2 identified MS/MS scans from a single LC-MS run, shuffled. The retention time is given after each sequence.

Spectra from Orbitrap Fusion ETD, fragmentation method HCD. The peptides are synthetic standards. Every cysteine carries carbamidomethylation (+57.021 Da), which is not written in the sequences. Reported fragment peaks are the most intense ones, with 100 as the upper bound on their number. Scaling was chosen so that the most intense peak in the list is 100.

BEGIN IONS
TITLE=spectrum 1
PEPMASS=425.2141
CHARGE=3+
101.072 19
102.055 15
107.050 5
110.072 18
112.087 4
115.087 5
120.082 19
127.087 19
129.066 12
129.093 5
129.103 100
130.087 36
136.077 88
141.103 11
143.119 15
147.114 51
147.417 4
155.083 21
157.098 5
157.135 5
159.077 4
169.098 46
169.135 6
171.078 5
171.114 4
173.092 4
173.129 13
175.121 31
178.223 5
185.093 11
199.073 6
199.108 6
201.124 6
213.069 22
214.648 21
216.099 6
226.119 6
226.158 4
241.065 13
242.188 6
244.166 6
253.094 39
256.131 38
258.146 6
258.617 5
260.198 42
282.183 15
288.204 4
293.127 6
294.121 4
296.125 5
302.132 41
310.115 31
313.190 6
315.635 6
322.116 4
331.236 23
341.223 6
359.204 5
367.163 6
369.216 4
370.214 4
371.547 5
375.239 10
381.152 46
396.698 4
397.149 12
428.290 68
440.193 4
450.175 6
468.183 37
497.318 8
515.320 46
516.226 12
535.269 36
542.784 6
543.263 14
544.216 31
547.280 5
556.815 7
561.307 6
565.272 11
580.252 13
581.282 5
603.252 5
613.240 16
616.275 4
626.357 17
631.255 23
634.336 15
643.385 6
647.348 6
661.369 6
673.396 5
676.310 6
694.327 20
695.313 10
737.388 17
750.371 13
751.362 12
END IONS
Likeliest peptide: DHGAYSQSPAIK
Conf.: 99%
Peak assignments:
* 101.072 = Imm-Q
* 110.072 = Imm-H
* 129.103 = y(1)-H2O
* 130.087 = y(1)-NH3
* 136.077 = Imm-Y
* 147.114 = y(1)
* 214.648 = y(4) 2+
* 242.188 = y(2)-H2O
* 253.094 = b(2)
* 256.131 = internal SPA
* 260.198 = y(2)
* 282.183 = internal PAI
* 310.115 = b(3)
* 313.190 = y(6)-H2O 2+
* 331.236 = y(3)
* 369.216 = internal SPAI
* 381.152 = b(4)
* 428.290 = y(4)
* 497.318 = y(5)-H2O
* 515.320 = y(5)
* 516.226 = a(5)
* 544.216 = b(5)
* 603.252 = a(6)
* 613.240 = b(6)-H2O
* 626.357 = y(6)-NH3
* 631.255 = b(6)
* 643.385 = y(6)
RT: 19.0 min

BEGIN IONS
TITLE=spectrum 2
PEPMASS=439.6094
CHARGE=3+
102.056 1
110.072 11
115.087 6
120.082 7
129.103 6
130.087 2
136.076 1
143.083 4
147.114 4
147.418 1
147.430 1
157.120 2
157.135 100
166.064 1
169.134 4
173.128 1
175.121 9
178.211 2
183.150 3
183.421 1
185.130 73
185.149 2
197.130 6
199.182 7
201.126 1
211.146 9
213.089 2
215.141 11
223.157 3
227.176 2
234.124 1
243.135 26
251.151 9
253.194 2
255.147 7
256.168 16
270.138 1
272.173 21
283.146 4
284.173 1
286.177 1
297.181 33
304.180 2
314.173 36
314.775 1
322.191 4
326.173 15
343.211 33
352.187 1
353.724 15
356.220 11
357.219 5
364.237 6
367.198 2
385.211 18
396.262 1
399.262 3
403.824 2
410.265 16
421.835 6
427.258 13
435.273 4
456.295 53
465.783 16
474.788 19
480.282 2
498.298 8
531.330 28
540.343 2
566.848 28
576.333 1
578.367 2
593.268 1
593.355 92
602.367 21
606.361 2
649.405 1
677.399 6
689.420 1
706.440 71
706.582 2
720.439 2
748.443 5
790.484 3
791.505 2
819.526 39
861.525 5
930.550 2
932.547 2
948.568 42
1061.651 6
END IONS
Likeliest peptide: AALELILHLAPR
Conf.: 99%
Peak assignments:
* 102.056 = Imm-E
* 110.072 = Imm-H
* 115.087 = a(2)
* 143.083 = b(2)
* 157.135 = internal AL-CO
* 175.121 = y(1)
* 185.130 = internal AL
* 199.182 = internal LI-CO
* 215.141 = internal LE-CO
* 223.157 = internal LH-CO
* 227.176 = internal LI
* 243.135 = internal LE
* 251.151 = internal LH
* 255.147 = y(2)-NH3
* 256.168 = b(3)
* 272.173 = y(2)
* 297.181 = y(5) 2+
* 314.173 = internal ALE
* 322.191 = internal HLA
* 343.211 = y(3)
* 353.724 = y(6) 2+
* 356.220 = internal LEL
* 357.219 = a(4)
* 364.237 = internal ILH
* 367.198 = b(4)-H2O
* 385.211 = b(4)
* 410.265 = y(7) 2+
* 427.258 = internal ALEL
* 435.273 = internal LHLA
* 456.295 = y(4)
* 480.282 = b(5)-H2O
* 498.298 = b(5)
* 531.330 = y(9) 2+
* 576.333 = y(5)-NH3
* 593.355 = y(5)
* 689.420 = y(6)-NH3
* 706.440 = y(6)
* 819.526 = y(7)
* 861.525 = b(8)
* 1061.651 = y(9)
RT: 49.9 min